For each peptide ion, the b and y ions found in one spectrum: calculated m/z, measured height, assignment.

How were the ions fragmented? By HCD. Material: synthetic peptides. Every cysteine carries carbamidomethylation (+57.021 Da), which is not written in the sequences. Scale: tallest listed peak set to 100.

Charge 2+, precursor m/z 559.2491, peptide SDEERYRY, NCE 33
182.08 (rel. 8.00) y1
203.07 (rel. 25.00) b2
329.18 (rel. 22.00) y4^2
332.11 (rel. 6.00) b3
338.18 (rel. 8.00) y2
393.70 (rel. 42.99) y5^2
458.22 (rel. 100.00) y6^2
461.15 (rel. 2.00) b4
468.71 (rel. 23.00) b7^2
501.25 (rel. 16.00) y3
515.73 (rel. 4.00) y7^2
617.25 (rel. 8.00) b5
780.32 (rel. 5.00) b6

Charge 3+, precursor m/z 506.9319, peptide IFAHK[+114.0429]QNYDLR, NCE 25
175.12 (rel. 3.00) y1
261.16 (rel. 12.00) b2
288.20 (rel. 35.01) y2
332.20 (rel. 1.00) b3
403.23 (rel. 10.00) y3
420.23 (rel. 5.00) b6^2
477.25 (rel. 5.00) b7^2
525.77 (rel. 5.00) y7^2
558.78 (rel. 3.00) b8^2
566.29 (rel. 10.00) y4
594.30 (rel. 22.00) y8^2
616.30 (rel. 11.00) b9^2
629.82 (rel. 83.01) y9^2
680.34 (rel. 13.00) y5
703.35 (rel. 100.00) y10^2
808.39 (rel. 5.00) y6
839.45 (rel. 2.00) b6
1050.53 (rel. 5.00) y7

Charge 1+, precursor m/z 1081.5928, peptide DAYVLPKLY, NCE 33
187.07 (rel. 3.00) b2
295.17 (rel. 5.00) y2
350.13 (rel. 100.00) b3
423.26 (rel. 11.00) y3
449.20 (rel. 60.01) b4
520.31 (rel. 89.99) y4
562.29 (rel. 8.00) b5
633.40 (rel. 17.00) y5
659.34 (rel. 2.00) b6
732.47 (rel. 1.00) y6
787.43 (rel. 2.00) b7
900.52 (rel. 15.00) b8

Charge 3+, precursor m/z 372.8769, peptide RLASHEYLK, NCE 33
147.11 (rel. 32.01) y1
260.20 (rel. 15.00) y2
270.19 (rel. 12.00) b2
283.16 (rel. 74.02) b5^2
341.23 (rel. 17.00) b3
345.18 (rel. 5.00) y5^2
347.69 (rel. 100.00) b6^2
423.26 (rel. 8.00) y3
428.26 (rel. 58.01) b4
429.22 (rel. 16.00) b7^2
485.76 (rel. 3.00) b8^2
552.30 (rel. 9.00) y4
565.32 (rel. 43.99) b5
689.36 (rel. 3.00) y5
694.36 (rel. 33.01) b6
857.43 (rel. 5.00) b7